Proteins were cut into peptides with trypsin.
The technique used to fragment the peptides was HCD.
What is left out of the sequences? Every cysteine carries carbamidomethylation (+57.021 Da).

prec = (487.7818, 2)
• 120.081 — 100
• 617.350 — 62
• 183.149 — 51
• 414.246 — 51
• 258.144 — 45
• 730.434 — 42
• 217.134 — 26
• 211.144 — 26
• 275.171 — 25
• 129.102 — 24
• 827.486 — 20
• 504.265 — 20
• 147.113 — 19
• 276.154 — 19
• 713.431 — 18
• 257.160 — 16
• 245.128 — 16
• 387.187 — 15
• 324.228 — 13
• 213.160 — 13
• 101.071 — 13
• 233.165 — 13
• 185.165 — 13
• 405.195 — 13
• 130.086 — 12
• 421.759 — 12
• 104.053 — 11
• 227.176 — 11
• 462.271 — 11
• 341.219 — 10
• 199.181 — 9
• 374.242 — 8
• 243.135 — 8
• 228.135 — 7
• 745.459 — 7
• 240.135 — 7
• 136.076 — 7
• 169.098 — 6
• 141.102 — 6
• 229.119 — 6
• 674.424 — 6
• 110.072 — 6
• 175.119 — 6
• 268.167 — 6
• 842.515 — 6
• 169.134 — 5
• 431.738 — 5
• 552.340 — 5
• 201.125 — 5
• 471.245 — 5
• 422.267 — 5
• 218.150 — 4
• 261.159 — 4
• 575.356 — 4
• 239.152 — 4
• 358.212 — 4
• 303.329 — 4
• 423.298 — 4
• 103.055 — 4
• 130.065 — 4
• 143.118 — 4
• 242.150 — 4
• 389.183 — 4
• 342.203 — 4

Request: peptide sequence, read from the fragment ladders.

At charge 2+, a precursor m/z of 487.7818 gives a neutral mass of 973.549 Da.

With water plus a proton (19.018) as the starting point, the y ladder from the C-terminus reads:
y1 147.113: +128.095 = K
y2 276.154: +129.041 = E
y3 405.195: +129.041 = E
y4 504.265: +99.070 = V
y5 617.350: +113.085 = L/I
y6 730.434: +113.084 = L/I
y7 827.486: +97.052 = P
Whole peptide (MH+) minus the last y ion: 147.07 = F

b series from the N-terminal end, starting value H+ (1.007):
b2 245.128: +244.121 = a mass that would fit F + P, or L/I + M
b3 358.212: +113.084 = L/I

For the matched peptide, FPILVEEK, the calculated mass is 973.548 Da. The steps do not tell L from I, so the letters chosen there are not shown by the ladders.

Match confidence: almost certain
Annotation: {"imm(F)": 120.081, "y1-H2O": 129.102, "y1-NH3": 130.086, "y1": 147.113, "internal PI-CO": 183.149, "internal LV-CO": 185.165, "internal IL-CO": 199.181, "internal VE-CO": 201.125, "internal PI": 211.144, "internal LV": 213.160, "a2": 217.134, "internal IL": 227.176, "internal VE": 229.119, "b2": 245.128, "y2-H2O": 258.144, "y2": 276.154, "internal PIL": 324.228, "internal LVE": 342.203, "b3": 358.212, "y3-H2O": 387.187, "y3": 405.195, "y7^2+": 414.246, "internal PILV": 423.298, "internal LVEE": 471.245, "y4": 504.265, "internal PILVE": 552.340, "y5": 617.350, "y6": 730.434, "y7": 827.486}